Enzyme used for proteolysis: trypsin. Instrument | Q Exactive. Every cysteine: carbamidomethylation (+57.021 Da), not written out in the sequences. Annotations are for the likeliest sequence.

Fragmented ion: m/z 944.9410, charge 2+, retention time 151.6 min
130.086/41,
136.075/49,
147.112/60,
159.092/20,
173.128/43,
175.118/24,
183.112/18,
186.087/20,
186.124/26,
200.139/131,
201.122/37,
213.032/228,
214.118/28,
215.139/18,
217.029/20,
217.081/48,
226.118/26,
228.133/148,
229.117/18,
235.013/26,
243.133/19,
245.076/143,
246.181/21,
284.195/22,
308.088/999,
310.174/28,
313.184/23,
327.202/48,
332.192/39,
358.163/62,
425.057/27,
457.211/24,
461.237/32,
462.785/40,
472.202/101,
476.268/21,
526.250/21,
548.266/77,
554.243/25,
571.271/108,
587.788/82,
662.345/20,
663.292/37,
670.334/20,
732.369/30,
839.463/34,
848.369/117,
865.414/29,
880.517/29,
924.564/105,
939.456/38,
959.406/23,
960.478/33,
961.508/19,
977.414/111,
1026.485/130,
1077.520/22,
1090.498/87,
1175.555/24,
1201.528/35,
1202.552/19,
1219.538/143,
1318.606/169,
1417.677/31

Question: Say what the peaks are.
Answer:
mz,ion
147.11,y1
332.19,y3
461.24,y4
548.27,y5
663.29,y6
848.37,y8
977.41,y9
1090.50,y10
1219.54,y11
1318.61,y12
1417.68,y13
245.08,b2
358.16,b3
472.20,b4
571.27,b5
670.33,b6
130.09,y1-NH3
959.41,y9-H2O
1201.53,y11-H2O
554.24,b5-NH3
217.08,a2
313.18,int. NVV
327.20,int. LNV

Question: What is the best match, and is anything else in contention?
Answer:
1. DELNVVEIEGQDSEGQK (confidence 99%)